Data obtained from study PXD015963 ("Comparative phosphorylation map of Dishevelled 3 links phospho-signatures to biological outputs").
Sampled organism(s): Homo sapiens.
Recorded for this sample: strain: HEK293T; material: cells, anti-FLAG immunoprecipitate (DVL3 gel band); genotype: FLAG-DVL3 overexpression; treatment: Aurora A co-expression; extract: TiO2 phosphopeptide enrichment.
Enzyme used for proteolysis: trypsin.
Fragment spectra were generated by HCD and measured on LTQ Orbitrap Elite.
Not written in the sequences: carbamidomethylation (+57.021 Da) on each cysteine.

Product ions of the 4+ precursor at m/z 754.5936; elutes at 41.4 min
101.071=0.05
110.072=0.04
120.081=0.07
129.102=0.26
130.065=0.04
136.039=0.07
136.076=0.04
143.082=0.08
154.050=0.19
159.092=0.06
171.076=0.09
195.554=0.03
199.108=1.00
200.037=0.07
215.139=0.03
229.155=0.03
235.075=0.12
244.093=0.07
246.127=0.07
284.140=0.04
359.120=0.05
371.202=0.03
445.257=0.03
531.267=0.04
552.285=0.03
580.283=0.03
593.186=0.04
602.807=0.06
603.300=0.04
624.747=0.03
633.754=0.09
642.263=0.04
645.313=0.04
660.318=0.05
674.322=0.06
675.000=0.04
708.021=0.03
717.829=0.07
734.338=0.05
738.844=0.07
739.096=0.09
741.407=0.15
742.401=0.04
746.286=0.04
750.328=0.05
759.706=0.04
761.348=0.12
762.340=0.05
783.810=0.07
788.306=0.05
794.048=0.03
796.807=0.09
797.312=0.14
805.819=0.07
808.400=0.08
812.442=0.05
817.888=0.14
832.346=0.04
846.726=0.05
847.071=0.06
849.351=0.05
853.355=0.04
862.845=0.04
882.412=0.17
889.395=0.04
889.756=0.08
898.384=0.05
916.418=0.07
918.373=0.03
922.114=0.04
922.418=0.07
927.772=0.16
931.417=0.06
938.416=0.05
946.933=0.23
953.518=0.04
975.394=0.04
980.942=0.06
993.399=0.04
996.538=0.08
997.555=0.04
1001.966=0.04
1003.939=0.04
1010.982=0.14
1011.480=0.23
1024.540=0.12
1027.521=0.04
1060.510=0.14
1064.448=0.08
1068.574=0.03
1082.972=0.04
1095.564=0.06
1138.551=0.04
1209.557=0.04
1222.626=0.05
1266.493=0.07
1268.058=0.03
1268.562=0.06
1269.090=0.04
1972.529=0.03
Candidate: SM[Oxidation]DQDFGVVKEEISDDNARLPCFNGR - 0.99
Modified residues: oxidation on M2 | Calculated mass: 3014.3498 Da | Error: -1.5 ppm | Share of listed intensity explained: 32% | Bond coverage: 13 of 25 | Source protein: Segment polarity protein dishevelled homolog DVL-2 (DVL2, O14641) | Residues: 59-84 | Taxon: Homo sapiens | Order not shown by the fragments: S1-M2, D3-D5, G7-V8, N17-L20, P21-R26
Peaks accounted for: y17^2 M+1 (1011.480); y16^2 (946.933); y15^2 (882.412); y24^3 (927.772); y14^2 (817.888); y18^2 (1060.510); y17^2 (1010.982); y13^2 (761.348); b2 (235.075); b2-CH4SO (171.076); y21^3 (808.400); y12^2 (717.829); Imm-F (120.081); b13-H2O^2 (738.844); y17^3 (674.322); b9-CH4SO (931.417); y10^2 (602.807); int DQD (359.120); y11^2 (660.318); y16-NH3^2 (938.416); y6 (750.328); Imm-Q (101.071); b5 (593.186); y17-H2O^2 (1001.966); y20^2 (1138.551); b8-CH4SO (832.346)